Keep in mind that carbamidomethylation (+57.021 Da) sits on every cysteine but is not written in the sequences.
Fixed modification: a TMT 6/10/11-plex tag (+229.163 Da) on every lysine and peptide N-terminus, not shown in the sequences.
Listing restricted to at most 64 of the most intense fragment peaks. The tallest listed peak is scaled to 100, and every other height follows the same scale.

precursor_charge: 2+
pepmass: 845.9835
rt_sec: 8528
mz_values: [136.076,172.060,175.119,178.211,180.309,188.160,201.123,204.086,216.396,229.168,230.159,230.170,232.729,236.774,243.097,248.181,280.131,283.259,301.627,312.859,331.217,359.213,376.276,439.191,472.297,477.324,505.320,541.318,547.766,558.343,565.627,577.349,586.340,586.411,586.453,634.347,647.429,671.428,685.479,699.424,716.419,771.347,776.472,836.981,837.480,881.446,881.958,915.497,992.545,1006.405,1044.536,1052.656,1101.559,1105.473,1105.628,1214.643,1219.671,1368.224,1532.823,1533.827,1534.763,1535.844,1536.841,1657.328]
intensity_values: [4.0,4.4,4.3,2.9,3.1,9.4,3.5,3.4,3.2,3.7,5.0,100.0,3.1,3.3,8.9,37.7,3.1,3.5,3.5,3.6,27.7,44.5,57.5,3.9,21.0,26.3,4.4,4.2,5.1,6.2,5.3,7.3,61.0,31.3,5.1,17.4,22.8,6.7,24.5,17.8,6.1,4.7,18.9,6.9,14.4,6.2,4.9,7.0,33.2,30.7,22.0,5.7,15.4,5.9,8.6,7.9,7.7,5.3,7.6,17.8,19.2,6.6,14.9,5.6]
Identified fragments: internal IS at 201.12, whole tag at 230.17, a1 at 331.22, b1 at 359.21, y1 at 376.28, b2 at 472.30, y2 at 477.32, a3 at 558.34, b3 at 586.34, y4 at 647.43, a4 at 671.43, b4 at 699.42, y5 at 776.47, precursor-H2O²⁺ at 836.98, b6 at 915.50, y7 at 992.55, b7 at 1044.54, b8 at 1101.56, y8 at 1105.63, b9 at 1214.64, y9 at 1219.67
Ranking:
* ELNISEEGITK, near certain, 99%
Explained intensity: 58%
Cleavages seen: 9 of 10
Source protein: Nucleolar transcription factor 1 (UBTF, P17480)
Organism: Homo sapiens
Measured neutral mass: 1689.952 Da
Termini: one end was not made by the enzyme
Order not fixed by the main ion series: S5-E6

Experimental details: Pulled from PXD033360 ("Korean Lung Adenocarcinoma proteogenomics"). Source organism: Homo sapiens. The digest was prepared with trypsin. MS/MS on Q Exactive, fragmentation by HCD.